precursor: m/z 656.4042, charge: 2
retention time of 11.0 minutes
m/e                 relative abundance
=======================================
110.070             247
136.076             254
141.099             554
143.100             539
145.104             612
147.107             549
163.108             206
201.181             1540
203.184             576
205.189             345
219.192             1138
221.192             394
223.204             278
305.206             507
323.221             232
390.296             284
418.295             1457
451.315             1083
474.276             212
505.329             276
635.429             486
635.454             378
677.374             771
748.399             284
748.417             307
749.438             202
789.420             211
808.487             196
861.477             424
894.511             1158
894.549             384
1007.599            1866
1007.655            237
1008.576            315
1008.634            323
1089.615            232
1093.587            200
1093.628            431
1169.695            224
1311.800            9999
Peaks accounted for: y1 (451.315) | y3 (635.429) | y6 (894.511) | b1 (418.295) | b2 (505.329) | b4 (677.374) | b5 (748.417) | b6 (861.477) | a1 (390.296) | precursor (1311.800)
Rank 1: (+304.21)-ISGDALK(+304.21) 95%
Elemental formula: C44[13C]14H102N14[15N]2O17 | Monoisotopic mass: 1310.8019 Da | Precursor error: -6.2 ppm | Share of listed intensity explained: 54% | Cleavages seen: 5 of 6 | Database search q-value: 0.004 | Observed mass: 1310.794 Da

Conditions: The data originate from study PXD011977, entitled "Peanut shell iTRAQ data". The material is from Arachis hypogaea. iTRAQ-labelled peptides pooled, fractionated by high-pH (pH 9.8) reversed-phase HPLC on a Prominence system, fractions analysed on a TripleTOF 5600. Sample details: run type: fraction series; material: shell; extract: high-pH reversed-phase peptide fraction; itraq channels: mixed treatment conditions. Proteins were cut into peptides with trypsin. The experiment used TripleTOF 5600 as its mass spectrometer.